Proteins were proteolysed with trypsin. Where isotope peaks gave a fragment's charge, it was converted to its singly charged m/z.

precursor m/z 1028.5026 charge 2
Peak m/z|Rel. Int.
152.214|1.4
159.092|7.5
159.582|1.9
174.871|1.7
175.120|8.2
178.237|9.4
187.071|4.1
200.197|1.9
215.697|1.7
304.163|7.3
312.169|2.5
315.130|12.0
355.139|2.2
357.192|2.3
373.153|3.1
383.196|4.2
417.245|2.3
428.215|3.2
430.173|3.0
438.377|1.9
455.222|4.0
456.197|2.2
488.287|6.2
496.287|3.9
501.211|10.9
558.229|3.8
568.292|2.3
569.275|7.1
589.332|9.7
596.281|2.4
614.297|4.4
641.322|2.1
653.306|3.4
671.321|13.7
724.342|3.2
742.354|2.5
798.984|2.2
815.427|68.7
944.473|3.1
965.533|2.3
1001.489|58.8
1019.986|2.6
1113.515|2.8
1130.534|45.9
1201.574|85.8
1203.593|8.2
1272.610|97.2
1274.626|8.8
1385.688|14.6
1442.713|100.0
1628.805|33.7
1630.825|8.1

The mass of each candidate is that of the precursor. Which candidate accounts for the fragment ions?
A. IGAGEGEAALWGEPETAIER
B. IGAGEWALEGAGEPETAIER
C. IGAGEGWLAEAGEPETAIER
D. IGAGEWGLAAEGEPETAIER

Choice D (IGAGEWGLAAEGEPETAIER). The matched b and y ions number 11 for A, 12 for B, 14 for C and 17 for D.

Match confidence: near certain, 99%
What each peak is:
  159.092 imm. W
  175.120 y1
  187.071 internal GE
  304.163 y2
  315.130 internal GAGE
  355.139 internal GEW-H2O
  357.192 internal WGL
  373.153 internal GEW
  417.245 y3
  428.215 b5
  430.173 internal GEWG
  488.287 y4
  589.332 y5
  596.281 b6-H2O
  614.297 b6
  653.306 b7-H2O
  671.321 b7
  815.427 y7
  944.473 y8
  1001.489 y9
  1019.986 prec-NH3(2+)
  1113.515 y10-NH3
  1130.534 y10
  1201.574 y11
  1272.610 y12
  1385.688 y13
  1442.713 y14
  1628.805 y15